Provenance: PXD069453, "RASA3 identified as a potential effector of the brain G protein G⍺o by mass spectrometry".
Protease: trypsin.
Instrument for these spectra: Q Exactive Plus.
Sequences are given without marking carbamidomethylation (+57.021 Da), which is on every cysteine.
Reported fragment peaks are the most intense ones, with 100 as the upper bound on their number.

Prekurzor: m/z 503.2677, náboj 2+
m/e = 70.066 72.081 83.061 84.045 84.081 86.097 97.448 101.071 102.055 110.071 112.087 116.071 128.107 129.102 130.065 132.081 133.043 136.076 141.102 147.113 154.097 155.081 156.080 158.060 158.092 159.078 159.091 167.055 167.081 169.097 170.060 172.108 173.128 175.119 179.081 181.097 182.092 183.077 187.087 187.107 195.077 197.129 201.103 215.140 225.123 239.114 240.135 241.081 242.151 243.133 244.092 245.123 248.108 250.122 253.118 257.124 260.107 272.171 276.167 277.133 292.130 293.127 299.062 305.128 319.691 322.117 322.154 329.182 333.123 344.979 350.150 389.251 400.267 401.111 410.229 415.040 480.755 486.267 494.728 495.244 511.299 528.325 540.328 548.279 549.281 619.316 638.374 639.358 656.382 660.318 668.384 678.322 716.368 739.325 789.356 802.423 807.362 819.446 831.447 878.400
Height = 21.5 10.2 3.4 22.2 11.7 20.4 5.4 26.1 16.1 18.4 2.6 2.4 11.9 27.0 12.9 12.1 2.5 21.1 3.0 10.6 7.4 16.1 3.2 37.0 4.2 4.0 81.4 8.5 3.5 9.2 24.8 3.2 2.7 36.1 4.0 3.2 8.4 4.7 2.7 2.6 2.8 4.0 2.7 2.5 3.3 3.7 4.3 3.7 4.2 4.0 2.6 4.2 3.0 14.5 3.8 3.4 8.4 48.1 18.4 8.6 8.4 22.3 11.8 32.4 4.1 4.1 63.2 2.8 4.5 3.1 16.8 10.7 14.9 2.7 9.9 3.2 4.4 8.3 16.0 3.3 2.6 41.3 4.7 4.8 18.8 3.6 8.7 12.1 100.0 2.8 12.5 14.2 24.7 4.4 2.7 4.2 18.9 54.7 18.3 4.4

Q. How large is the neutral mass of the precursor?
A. That works out to 1004.521 Da: (m/z − 1.00728) × 2.

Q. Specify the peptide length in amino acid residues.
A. 7 residues.

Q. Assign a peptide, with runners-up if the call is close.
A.
#1 WYQQKPR 0.99

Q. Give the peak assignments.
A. 656.382 is y5; 159.091 is immonium W; 322.154 is a2; 819.446 is y6; 272.171 is y2; 528.325 is y4; 175.119 is y1; 101.071 is immonium Q; 84.045 is immonium Q-NH3; 70.066 is immonium P; 136.076 is immonium Y; 350.150 is b2; 400.267 is y3; 639.358 is y5-NH3; 84.081 is immonium K-NH3; 410.229 is y6 2+; 292.130 is int YQ; 548.279 is int YQQK; 158.092 is y1-NH3; 802.423 is y6-NH3; 257.124 is int QQ; 112.087 is immonium R-NH3; 511.299 is y4-NH3

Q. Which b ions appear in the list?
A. b2.

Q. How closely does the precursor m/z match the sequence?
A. The error is +1.6 ppm, given a calculated m/z of 503.2669.

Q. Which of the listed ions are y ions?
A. y1, y2, y3, y4, y5 and y6.